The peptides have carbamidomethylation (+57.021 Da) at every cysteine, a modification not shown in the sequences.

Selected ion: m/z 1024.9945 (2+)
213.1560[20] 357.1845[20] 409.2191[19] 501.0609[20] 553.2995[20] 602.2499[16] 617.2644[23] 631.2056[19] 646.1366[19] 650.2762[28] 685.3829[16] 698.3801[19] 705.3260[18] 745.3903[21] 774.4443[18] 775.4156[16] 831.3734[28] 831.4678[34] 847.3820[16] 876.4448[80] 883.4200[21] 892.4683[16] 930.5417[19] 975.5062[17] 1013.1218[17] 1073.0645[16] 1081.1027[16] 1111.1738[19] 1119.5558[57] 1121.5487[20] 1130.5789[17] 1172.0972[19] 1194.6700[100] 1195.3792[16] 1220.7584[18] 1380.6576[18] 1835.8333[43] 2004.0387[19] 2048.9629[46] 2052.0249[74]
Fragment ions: y7 = 876.4448; y9 = 1119.5558; precursor = 2048.9629; y5 = 650.2762; b9 = 831.3734; b2 = 213.1560
Plausible peptides: {"VLACGGDGTVGWILDCIDK": "high, 90%"}
Calculated monoisotopic mass: 2047.9707 Da | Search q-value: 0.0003 | Source protein: Diacylglycerol kinase gamma (Dgkg, Q91WG7) | Measured neutral mass: 2047.974 Da | Residues whose order the peaks leave open: V1-L2, A3-T9, G11-W12, D15-K19

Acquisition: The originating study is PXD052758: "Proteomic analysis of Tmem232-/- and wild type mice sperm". The sample derives from Mus musculus. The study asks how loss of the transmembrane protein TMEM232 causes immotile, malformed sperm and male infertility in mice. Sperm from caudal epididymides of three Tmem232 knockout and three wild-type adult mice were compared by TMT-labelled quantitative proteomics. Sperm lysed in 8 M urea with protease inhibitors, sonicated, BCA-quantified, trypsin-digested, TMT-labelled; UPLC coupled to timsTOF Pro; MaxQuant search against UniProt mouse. Experimental condition: material: sperm from caudal epididymis; time: 8 weeks old; multiplexed genotypes: Tmem232 knockout and wild type. Digested with trypsin. Source instrument: timsTOF Pro. Multiply charged fragments may be listed at their singly charged m/z, since the data were charge-deconvoluted.